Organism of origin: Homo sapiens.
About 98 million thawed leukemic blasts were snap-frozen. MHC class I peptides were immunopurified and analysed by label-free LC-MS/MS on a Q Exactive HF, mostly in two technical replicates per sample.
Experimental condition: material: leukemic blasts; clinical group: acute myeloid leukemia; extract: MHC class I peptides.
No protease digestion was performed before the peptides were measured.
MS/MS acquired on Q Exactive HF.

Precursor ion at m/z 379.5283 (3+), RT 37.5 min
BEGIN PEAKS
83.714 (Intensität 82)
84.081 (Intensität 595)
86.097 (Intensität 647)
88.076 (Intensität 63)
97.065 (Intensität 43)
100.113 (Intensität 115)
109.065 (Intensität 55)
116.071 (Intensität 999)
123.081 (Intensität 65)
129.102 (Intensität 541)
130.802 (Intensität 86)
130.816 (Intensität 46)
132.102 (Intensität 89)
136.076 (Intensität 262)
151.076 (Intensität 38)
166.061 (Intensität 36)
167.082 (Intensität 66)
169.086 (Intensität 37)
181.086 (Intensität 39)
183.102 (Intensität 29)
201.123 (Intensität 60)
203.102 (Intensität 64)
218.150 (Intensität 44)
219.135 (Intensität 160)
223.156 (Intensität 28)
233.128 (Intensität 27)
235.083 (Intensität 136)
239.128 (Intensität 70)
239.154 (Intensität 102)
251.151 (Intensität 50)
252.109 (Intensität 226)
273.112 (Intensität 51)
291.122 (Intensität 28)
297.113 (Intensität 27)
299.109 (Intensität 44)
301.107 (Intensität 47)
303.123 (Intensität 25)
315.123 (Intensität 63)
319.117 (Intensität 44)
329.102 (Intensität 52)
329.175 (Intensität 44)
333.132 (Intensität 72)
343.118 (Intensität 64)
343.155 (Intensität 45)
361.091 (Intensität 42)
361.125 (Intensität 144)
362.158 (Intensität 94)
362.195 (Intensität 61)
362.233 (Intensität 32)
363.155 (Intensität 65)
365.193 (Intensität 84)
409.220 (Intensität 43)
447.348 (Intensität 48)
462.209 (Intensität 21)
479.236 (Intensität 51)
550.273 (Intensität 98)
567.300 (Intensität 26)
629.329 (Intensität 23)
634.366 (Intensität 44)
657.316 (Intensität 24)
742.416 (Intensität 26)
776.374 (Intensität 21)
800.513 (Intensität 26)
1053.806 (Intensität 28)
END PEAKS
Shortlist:
1) NHINAKDDLP (very high)
Mods: none
Precursor error: +0.8 ppm
Explained intensity: 45%
Backbone bonds with an ion: 5 of 9
From protein: Superkiller complex protein 3 (SKIC3, Q6PGP7)
Protein positions: 88-97
Protein's organism: Homo sapiens
Ion assignments:
BEGIN PEAKS
83.714 (Intensität 82) "?"
84.081 (Intensität 595) "immonium K-NH3"
86.097 (Intensität 647) "immonium L/I"
88.076 (Intensität 63) "?"
97.065 (Intensität 43) "?"
100.113 (Intensität 115) "?"
109.065 (Intensität 55) "?"
116.071 (Intensität 999) "y1"
123.081 (Intensität 65) "?"
129.102 (Intensität 541) "?"
130.802 (Intensität 86) "?"
130.816 (Intensität 46) "?"
132.102 (Intensität 89) "?"
136.076 (Intensität 262) "?"
151.076 (Intensität 38) "?"
166.061 (Intensität 36) "?"
167.082 (Intensität 66) "?"
169.086 (Intensität 37) "?"
181.086 (Intensität 39) "?"
183.102 (Intensität 29) "b3++"
201.123 (Intensität 60) "?"
203.102 (Intensität 64) "?"
218.150 (Intensität 44) "?"
219.135 (Intensität 160) "?"
223.156 (Intensität 28) "?"
233.128 (Intensität 27) "?"
235.083 (Intensität 136) "b2-NH3"
239.128 (Intensität 70) "?"
239.154 (Intensität 102) "?"
251.151 (Intensität 50) "?"
252.109 (Intensität 226) "b2"
273.112 (Intensität 51) "?"
291.122 (Intensität 28) "?"
297.113 (Intensität 27) "?"
299.109 (Intensität 44) "?"
301.107 (Intensität 47) "?"
303.123 (Intensität 25) "?"
315.123 (Intensität 63) "?"
319.117 (Intensität 44) "?"
329.102 (Intensität 52) "?"
329.175 (Intensität 44) "?"
333.132 (Intensität 72) "?"
343.118 (Intensität 64) "?"
343.155 (Intensität 45) "?"
361.091 (Intensität 42) "?"
361.125 (Intensität 144) "?"
362.158 (Intensität 94) "?"
362.195 (Intensität 61) "?"
362.233 (Intensität 32) "?"
363.155 (Intensität 65) "?"
365.193 (Intensität 84) "b3"
409.220 (Intensität 43) "?"
447.348 (Intensität 48) "?"
462.209 (Intensität 21) "b4-NH3"
479.236 (Intensität 51) "b4"
550.273 (Intensität 98) "b5"
567.300 (Intensität 26) "?"
629.329 (Intensität 23) "?"
634.366 (Intensität 44) "?"
657.316 (Intensität 24) "?"
742.416 (Intensität 26) "?"
776.374 (Intensität 21) "b7-NH3"
800.513 (Intensität 26) "?"
1053.806 (Intensität 28) "?"
END PEAKS